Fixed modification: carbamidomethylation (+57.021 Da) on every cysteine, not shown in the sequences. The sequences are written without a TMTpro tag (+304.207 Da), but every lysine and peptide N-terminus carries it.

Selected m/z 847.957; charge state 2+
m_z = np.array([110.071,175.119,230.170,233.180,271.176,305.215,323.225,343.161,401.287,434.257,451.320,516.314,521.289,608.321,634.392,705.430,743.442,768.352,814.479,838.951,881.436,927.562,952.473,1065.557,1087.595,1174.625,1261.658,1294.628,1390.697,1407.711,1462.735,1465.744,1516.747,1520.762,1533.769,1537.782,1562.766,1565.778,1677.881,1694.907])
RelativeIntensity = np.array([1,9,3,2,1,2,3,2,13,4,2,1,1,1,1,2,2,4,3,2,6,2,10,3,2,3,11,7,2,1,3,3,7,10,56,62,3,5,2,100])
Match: ESSCLALNDLLR
Certainty: 0.99
Formula: C65[13C]7H124N18[15N]2O24S
Theoretical neutral mass: 1693.8994 Da
Bonds covered: 11 of 11
Taxon: Rattus norvegicus
Peak identities: 1694.907 p+ | 401.287 y3+ | 1261.658 y11+ | 952.473 b6+ | 175.119 y1+ | 1294.628 b9+ | 881.436 b5+ | 434.257 b1+ | 768.352 b4+ | 1174.625 y10+ | 1065.557 b7+ | 814.479 y7+ | 305.215 whole tag | 838.951 p-H2O++ | 1087.595 y9+ | 927.562 y8+ | 743.442 y6+ | 343.161 LND internal | 1407.711 b10+ | 271.176 y2-NH3+ | 521.289 b2+ | 516.314 y4+ | 608.321 b3+

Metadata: Biological source: Rattus norvegicus. Sample conditions: material: hippocampus; time: aged (70 weeks old at start); tmt mix: ethanol gavage and water gavage rats; fraction: 1. Enzyme used for proteolysis: trypsin. Instrument | Q Exactive HF.